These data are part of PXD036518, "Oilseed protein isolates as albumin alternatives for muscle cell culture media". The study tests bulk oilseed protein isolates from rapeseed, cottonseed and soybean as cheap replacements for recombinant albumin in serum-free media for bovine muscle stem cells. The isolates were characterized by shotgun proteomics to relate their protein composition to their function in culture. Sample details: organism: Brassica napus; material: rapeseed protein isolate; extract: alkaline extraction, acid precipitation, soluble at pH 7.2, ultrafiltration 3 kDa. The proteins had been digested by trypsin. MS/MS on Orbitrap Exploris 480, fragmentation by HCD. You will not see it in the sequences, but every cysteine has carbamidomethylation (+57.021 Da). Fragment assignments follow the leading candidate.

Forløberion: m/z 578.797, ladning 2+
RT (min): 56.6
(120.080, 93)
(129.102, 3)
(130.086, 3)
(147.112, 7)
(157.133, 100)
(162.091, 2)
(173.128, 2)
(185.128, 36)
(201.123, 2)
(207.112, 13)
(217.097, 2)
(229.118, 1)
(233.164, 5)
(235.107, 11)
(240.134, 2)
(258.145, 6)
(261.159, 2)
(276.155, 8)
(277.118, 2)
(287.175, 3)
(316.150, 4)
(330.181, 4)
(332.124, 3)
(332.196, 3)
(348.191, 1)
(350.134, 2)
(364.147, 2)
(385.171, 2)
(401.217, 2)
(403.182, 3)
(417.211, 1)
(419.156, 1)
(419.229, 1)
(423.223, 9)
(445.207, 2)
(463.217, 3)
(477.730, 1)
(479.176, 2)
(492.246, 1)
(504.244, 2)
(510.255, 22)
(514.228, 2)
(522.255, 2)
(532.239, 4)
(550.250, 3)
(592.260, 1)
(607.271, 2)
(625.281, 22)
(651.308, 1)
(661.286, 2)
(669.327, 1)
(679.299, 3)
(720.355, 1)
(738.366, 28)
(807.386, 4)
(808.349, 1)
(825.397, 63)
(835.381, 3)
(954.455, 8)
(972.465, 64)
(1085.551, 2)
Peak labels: 147.112 = y1; 276.155 = y2; 423.223 = y3; 510.255 = y4; 625.281 = y5; 738.366 = y6; 825.397 = y7; 972.465 = y8; 1085.551 = y9; 185.128 = b2; 332.196 = b3; 419.229 = b4; 129.102 = y1-H2O; 130.086 = y1-NH3; 258.145 = y2-H2O; 492.246 = y4-H2O; 607.271 = y5-H2O; 720.355 = y6-H2O; 807.386 = y7-H2O; 954.455 = y8-H2O; 477.730 = y8-H2O²⁺; 401.217 = b4-H2O; 157.133 = a2; 173.128 = int SL-CO; 201.123 = int SL; 207.112 = int FS-CO; 217.097 = int FS-H2O; 229.118 = int LD; 233.164 = int LF-CO; 235.107 = int FS; 261.159 = int LF; 277.118 = int FE; 316.150 = int SLD; 330.181 = int LFS-H2O; 332.124 = int DSF-H2O; 348.191 = int LFS; 350.134 = int DSF; 364.147 = int SFE; 403.182 = int SLDS; 463.217 = int FSLD; 479.176 = int DSFE; 120.080 = imm. F
Proposed peptides:
* ALFSLDSFEK (very strong, 99%)
Mods: none | Share of listed intensity explained: 93% | Backbone bonds with an ion: 9 of 9 | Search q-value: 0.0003 | Neutral mass: 1155.579 Da | Order taken from the database: none